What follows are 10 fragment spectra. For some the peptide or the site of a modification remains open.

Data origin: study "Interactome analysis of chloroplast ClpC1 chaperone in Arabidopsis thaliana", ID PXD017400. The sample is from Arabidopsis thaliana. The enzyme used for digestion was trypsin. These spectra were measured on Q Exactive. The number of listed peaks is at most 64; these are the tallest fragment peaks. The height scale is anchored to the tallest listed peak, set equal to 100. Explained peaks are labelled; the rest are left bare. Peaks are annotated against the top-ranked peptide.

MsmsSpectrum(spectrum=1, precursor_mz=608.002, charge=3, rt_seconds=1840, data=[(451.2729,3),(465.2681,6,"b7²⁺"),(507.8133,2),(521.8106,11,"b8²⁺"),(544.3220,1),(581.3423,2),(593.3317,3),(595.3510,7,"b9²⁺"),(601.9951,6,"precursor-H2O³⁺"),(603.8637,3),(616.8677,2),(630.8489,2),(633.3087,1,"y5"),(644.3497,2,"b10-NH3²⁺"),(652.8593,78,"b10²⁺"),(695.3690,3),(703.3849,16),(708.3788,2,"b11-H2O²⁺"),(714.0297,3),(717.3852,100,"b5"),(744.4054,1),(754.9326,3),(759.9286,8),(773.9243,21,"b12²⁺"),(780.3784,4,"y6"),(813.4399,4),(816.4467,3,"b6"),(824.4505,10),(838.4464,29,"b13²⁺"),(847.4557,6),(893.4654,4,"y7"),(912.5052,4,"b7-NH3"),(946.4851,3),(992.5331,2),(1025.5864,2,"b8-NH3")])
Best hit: (cam)-RRPYSVILFDEIEK
Chance of being right: 0.40

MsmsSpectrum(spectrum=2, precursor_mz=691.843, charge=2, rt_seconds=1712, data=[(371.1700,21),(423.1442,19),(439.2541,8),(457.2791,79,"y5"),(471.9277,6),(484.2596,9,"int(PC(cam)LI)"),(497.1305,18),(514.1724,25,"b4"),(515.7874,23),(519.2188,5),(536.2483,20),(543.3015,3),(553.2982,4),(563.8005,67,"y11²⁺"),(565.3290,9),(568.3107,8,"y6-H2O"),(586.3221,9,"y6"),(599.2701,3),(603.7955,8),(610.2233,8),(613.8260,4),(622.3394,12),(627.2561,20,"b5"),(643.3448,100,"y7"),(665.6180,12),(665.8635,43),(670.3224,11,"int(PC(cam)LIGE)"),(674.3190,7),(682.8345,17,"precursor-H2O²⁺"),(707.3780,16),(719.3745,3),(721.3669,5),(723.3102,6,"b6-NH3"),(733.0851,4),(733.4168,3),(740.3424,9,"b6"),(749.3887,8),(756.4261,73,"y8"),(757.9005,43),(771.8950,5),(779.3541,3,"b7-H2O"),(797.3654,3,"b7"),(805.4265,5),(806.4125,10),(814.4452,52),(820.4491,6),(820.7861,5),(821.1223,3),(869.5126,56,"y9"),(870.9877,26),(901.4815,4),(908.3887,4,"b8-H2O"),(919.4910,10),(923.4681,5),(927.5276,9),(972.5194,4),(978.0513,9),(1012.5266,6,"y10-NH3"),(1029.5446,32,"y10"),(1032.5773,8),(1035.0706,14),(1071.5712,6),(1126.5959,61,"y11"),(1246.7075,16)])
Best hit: (fo)-NNPC(cam)LIGEPGVGK
Chance of being right: 0.80

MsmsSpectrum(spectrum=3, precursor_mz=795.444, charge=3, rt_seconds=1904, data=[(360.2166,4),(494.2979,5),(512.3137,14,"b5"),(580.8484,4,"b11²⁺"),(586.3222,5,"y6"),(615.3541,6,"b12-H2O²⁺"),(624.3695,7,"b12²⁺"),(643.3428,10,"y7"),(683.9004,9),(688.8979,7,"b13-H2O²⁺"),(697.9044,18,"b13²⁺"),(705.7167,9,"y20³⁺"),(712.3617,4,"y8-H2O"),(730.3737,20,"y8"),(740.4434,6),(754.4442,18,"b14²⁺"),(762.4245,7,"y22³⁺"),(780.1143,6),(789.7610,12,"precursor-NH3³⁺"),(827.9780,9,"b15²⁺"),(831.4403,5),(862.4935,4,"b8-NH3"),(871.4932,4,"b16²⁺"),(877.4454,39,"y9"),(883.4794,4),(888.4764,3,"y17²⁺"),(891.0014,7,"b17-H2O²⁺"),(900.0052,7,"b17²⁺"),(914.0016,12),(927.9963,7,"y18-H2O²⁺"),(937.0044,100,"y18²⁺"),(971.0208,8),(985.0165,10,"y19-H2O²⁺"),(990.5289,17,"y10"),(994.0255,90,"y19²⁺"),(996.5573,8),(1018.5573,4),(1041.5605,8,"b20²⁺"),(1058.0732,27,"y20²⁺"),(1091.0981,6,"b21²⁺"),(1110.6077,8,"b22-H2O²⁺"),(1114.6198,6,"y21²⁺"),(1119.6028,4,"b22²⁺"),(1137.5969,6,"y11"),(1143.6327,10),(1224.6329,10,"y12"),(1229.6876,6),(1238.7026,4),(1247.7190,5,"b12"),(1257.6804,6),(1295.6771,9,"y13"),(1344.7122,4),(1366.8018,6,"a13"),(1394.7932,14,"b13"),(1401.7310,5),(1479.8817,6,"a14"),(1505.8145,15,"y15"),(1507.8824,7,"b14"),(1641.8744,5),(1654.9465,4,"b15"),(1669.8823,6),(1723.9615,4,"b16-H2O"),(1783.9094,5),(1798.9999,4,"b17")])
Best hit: VGLKNPNRPIASFIFSGPT(fo)GVGK
Chance of being right: 0.85

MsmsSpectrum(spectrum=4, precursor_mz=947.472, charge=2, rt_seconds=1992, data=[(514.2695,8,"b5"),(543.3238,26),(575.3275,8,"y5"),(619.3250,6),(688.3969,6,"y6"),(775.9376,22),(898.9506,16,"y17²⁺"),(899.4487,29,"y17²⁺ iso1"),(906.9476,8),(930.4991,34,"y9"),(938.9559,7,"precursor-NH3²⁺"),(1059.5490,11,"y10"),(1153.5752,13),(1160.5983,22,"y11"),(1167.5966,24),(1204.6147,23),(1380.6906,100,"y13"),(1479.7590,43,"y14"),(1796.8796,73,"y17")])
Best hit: PPGYVGYTEGGQLTEAVR
Chance of being right: 0.90

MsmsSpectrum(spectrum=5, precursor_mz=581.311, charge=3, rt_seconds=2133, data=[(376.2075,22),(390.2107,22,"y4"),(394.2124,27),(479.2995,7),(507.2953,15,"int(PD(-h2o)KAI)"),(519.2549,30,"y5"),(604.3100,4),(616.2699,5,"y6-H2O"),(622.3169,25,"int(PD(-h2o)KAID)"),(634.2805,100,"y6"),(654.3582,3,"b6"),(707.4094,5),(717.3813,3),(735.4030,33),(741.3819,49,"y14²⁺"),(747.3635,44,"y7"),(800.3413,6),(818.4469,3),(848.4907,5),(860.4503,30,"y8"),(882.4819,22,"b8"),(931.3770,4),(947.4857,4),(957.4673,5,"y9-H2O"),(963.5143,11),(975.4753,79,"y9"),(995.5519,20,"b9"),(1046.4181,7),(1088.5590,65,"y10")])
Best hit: FLPD(-h2o)KAIDLIDEAGSR
Chance of being right: 0.80

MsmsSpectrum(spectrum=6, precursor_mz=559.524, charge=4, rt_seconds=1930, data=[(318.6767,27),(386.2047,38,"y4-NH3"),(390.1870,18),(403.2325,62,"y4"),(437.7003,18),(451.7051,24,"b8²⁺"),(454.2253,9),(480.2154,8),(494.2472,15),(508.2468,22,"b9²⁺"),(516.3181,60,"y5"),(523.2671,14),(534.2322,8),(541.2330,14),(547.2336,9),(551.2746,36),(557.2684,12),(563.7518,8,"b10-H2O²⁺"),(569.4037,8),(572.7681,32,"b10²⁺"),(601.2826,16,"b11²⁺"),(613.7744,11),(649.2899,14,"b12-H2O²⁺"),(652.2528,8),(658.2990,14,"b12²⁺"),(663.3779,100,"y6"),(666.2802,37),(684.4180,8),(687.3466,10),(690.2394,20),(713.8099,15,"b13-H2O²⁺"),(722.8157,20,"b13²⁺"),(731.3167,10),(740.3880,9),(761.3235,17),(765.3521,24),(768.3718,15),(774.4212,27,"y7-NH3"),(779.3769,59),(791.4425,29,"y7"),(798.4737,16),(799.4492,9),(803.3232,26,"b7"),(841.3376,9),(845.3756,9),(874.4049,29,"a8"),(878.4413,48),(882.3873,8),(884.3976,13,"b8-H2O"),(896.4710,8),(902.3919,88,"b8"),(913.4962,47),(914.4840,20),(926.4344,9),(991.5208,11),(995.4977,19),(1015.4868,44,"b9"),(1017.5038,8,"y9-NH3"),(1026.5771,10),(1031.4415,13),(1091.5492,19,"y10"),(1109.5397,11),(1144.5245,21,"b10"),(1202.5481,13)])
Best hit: LGEHNIDVLEGNEQFINAAK and an aluminium ion in place of three protons (+23.958 Da), position not fixed by the fragments
Chance of being right: 0.90

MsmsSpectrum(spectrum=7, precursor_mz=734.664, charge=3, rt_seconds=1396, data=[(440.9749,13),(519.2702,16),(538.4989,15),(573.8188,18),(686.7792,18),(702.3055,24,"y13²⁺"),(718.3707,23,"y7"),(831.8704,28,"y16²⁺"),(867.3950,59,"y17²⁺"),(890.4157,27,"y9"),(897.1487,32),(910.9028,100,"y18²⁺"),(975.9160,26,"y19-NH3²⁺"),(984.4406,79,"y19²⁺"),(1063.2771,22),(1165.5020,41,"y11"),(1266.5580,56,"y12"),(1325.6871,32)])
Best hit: AYFSATSAHTC(pam)TGDGNAMVAR
Chance of being right: 0.40

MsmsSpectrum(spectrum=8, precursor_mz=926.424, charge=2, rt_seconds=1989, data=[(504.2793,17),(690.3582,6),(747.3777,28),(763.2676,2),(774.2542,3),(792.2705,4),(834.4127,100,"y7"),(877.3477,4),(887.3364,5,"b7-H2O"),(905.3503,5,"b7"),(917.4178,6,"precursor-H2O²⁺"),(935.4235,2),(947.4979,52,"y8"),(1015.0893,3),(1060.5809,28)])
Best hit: DSKYNC(cam)HLMENIEAK
Chance of being right: 0.20
Not ruled out: QEDDSTDLVTMVDGLGR selected as M+1 (0.15)

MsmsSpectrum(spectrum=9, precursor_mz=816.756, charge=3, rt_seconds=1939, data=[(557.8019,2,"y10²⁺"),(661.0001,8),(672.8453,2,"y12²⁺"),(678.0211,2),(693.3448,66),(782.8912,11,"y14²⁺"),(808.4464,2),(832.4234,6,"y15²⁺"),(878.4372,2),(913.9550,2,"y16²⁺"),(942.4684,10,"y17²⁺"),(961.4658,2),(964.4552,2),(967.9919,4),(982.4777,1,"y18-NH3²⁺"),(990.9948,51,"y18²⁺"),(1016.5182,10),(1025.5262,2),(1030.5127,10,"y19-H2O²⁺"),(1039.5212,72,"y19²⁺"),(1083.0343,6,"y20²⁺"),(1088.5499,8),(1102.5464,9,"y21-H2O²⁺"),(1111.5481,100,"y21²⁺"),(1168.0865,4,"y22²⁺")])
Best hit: LIGSPPGYVGYTEGGQLT(fo)EAVRR
Chance of being right: 0.70
Not ruled out: LIGSPPGYVGYT(fo)EGGQLTEAVRR (0.05)

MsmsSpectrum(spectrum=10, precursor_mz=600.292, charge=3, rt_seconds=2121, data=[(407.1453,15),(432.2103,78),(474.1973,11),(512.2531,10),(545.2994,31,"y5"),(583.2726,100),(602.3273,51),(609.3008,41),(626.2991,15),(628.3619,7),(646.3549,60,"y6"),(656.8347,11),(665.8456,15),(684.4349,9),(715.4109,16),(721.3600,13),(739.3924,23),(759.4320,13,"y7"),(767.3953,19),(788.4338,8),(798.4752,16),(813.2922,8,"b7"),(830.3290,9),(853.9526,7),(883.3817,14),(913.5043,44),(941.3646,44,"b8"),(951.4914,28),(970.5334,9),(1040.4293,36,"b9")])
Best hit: NYELPDGQVITIGAER plus an aluminium ion in place of three protons (+23.958 Da), site not determined
Chance of being right: 0.40